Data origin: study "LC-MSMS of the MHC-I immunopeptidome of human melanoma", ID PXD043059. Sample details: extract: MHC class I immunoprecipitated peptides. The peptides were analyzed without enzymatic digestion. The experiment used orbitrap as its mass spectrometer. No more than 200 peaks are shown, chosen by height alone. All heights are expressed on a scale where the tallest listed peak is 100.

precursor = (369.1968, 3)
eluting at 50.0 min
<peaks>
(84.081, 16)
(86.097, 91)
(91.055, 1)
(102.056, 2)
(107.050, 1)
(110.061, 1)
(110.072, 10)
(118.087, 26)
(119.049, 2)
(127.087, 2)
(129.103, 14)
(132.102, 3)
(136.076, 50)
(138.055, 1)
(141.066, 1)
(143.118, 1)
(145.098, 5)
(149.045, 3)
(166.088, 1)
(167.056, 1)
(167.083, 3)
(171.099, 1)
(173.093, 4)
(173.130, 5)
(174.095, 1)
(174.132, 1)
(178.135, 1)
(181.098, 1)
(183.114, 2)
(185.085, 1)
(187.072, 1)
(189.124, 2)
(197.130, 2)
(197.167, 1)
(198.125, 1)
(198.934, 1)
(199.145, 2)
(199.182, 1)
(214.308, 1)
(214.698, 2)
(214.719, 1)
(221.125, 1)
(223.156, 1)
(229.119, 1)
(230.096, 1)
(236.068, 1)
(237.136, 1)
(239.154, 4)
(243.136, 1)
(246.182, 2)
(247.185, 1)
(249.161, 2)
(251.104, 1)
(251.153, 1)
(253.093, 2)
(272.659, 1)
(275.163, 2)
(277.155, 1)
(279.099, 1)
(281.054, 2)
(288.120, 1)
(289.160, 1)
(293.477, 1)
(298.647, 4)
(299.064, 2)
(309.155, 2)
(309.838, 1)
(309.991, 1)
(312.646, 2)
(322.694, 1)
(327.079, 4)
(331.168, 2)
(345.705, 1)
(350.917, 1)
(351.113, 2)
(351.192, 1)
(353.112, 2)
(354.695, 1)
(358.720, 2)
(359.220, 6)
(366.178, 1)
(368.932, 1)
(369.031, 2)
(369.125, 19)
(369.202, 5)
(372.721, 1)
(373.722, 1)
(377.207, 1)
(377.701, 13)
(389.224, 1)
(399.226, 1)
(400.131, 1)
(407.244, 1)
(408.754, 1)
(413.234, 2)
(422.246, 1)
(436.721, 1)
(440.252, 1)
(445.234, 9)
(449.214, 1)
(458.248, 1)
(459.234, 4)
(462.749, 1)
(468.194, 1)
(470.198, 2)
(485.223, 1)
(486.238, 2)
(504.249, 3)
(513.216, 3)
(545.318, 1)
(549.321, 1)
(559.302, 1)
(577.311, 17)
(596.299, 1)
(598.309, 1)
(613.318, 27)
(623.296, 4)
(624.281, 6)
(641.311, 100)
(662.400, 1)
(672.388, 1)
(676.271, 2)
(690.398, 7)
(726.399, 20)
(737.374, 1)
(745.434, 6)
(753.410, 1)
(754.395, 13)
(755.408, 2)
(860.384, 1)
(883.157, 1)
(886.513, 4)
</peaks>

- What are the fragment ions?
  641.311  b5
86.097  L/I immonium
136.076  Y immonium
613.318  a5
118.087  y1
726.399  a6
577.311  b5-CH4SO
84.081  K-NH3 immonium
754.395  b6
377.701  b6++
110.072  H immonium
690.398  b6-CH4SO
624.281  b5-NH3
623.296  b5-H2O
459.234  b7++
504.249  b4
513.216  int(LM[+15.9949]DH)
249.161  int(IY-CO)
189.124  y2
312.646  b5-NH3++
486.238  b4-H2O
253.093  int(DH)
737.374  b6-NH3
251.153  int(HI)
400.131  int(M[+15.9949]DH)
366.178  int(DHI)
389.224  b3
440.252  b4-CH4SO
223.156  int(HI-CO)
277.155  int(IY)

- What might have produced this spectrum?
  1) KLM[+15.9949]DHIYAV | high, 99%

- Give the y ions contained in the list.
  y1 and y2.

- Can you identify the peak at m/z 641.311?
  At m/z 641.311: b5, corresponding to the first 5 residues (KLMDH), charge 1+.

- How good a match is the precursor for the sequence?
  The mass error is +4.3 ppm, as the calculated m/z is 369.1952.

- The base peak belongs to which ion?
  The peak at m/z 641.311 is b5: the first 5 residues (KLMDH), charge 1+.